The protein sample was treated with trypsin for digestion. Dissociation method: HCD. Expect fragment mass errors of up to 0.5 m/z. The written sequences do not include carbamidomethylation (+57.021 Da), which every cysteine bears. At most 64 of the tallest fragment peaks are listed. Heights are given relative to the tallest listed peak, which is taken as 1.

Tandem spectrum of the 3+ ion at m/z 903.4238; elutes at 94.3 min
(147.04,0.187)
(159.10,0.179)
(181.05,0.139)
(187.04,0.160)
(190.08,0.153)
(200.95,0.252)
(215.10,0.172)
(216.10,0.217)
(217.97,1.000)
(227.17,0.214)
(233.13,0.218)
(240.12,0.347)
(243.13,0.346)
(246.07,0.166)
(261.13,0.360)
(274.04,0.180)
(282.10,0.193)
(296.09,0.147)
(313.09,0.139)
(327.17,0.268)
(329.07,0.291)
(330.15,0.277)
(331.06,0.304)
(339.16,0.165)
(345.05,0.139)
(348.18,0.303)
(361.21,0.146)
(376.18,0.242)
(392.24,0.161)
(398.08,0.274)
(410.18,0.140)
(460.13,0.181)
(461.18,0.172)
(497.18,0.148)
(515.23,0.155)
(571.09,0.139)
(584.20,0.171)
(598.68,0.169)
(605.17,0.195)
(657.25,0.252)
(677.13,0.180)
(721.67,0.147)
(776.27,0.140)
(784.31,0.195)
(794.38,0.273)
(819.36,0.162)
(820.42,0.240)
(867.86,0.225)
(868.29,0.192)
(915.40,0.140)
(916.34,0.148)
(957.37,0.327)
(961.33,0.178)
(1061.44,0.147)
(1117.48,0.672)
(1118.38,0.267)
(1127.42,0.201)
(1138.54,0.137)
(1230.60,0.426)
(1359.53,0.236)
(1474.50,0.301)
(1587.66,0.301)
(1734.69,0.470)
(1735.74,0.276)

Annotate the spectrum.
y1 147.04, y2 261.13, y3 348.18, y4 461.18, y7 820.42, y8 957.37, y9 1117.48, y10 1230.60, y11 1359.53, y12 1474.50, y13 1587.66, y13++ 794.38, y14 1734.69, y14++ 867.86, y16++ 961.33, y18+++ 721.67, b2 217.97, b3 331.06, b4 460.13, b5++ 274.04, y2-H2O 243.13, b3-H2O 313.09, b6-H2O 657.25, a2 190.08, y9 M+1 1118.38, y14 M+1 1735.74

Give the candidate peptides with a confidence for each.
- GCLESQLSVFLDEICHETELSNK | 0.99

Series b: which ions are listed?
b2, b3, b4 and b5.

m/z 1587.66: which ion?
The annotation at m/z 1587.66 is y13, which stands for the last 13 residues (LDEICHETELSNK), charge 1+.